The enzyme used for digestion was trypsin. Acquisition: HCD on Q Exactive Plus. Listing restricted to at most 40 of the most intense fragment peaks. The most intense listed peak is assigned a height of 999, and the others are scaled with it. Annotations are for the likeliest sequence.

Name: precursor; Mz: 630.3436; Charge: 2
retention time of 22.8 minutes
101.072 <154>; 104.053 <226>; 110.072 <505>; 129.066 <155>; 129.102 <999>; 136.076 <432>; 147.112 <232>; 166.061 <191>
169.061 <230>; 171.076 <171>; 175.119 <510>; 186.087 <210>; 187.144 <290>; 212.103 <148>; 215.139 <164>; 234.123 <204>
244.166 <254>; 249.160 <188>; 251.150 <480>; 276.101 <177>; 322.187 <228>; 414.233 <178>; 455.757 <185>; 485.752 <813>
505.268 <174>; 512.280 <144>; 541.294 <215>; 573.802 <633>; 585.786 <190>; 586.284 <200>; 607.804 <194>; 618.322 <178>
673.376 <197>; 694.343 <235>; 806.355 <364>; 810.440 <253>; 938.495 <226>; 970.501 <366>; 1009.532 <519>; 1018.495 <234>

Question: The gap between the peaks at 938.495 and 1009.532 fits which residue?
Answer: The step is 71.037; alanine (A) has residue mass 71.037 and matches it.

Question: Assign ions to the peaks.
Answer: 175.119 (y1 +R), 673.376 (y5), 810.440 (y6 +H), 938.495 (y7 +Q), 1009.532 (y8 +A), 505.268 (y8²⁺), 573.802 (y9²⁺ +H), 251.150 (b2 +LH), 322.187 (b3 +A), 101.072 (Imm-Q), 110.072 (Imm-H)

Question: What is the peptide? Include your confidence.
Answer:
- LHAQHFTLHR	0.99

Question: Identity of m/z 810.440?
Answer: The peak at m/z 810.440 is assigned to y6, which represents the last 6 residues (HFTLHR), charge 1+.

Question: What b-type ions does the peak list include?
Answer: b2 and b3.

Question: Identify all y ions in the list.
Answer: y1, y5, y6, y7, y8 and y9.

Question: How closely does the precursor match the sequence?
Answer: Error +3.4 ppm vs. calculated m/z 630.3414.